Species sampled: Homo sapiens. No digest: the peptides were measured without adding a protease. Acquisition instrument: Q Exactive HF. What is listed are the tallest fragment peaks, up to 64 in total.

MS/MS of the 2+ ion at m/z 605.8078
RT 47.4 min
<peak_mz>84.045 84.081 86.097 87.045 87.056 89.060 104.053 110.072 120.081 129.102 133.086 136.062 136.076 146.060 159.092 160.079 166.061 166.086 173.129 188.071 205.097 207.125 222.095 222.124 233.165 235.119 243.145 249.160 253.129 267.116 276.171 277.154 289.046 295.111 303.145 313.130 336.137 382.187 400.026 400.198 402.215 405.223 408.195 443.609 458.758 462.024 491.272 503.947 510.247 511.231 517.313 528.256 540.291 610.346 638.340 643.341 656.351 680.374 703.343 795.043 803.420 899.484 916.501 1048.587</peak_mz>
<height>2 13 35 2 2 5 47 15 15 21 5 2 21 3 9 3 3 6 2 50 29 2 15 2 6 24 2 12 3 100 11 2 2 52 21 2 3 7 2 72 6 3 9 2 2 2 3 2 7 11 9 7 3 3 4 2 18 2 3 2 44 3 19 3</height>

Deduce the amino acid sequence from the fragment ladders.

The precursor is at m/z 605.8078, its charge is 2+, and its neutral mass is 1209.601 Da.

For the y series, read from the C-terminus and start from water plus a proton (19.018):
y1 166.086: +147.068 = F
y2 303.145: +137.059 = H
y3 400.198: +97.053 = P
y4 528.256: +128.058 = Q
y5 656.351: +128.095 = K
y6 803.420: +147.069 = F
y7 916.501: +113.081 = L/I
Remainder from the last y ion to MH+: 294.11 = a gap (could be F + M(+15.99), or M + Y, in either order)

b series from the N-terminal end, starting value H+ (1.007):
b2 295.111: +294.104 = a gap (could be F + M(+15.99), or M + Y, in either order)
b3 408.195: +113.084 = L/I

That gives [gap 294.104]LFKQPHF; these steps do not settle the rest. Any L could be I.

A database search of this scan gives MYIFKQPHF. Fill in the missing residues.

Gap 294.104 -> MY (294.104)
Whole peptide: calculated 1209.600 Da, measured 1209.601.

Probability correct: 99%
Ion assignments: 84.045 Imm-Q-NH3, 84.081 Imm-K-NH3, 86.097 Imm-L/I, 104.053 Imm-M, 110.072 Imm-H, 120.081 Imm-F, 136.076 Imm-Y, 166.086 y1, 207.125 PH-CO internal, 235.119 PH internal, 249.160 YI-CO internal, 267.116 a2, 276.171 FK internal, 277.154 YI internal, 295.111 b2, 303.145 y2, 382.187 y3-H2O, 400.198 y3, 402.215 y6++, 408.195 b3, 458.758 y7++, 491.272 KQPH internal, 510.247 y4-H2O, 511.231 y4-NH3, 517.313 IFKQ internal, 528.256 y4, 540.291 y8++, 656.351 y5, 803.420 y6, 899.484 y7-NH3, 916.501 y7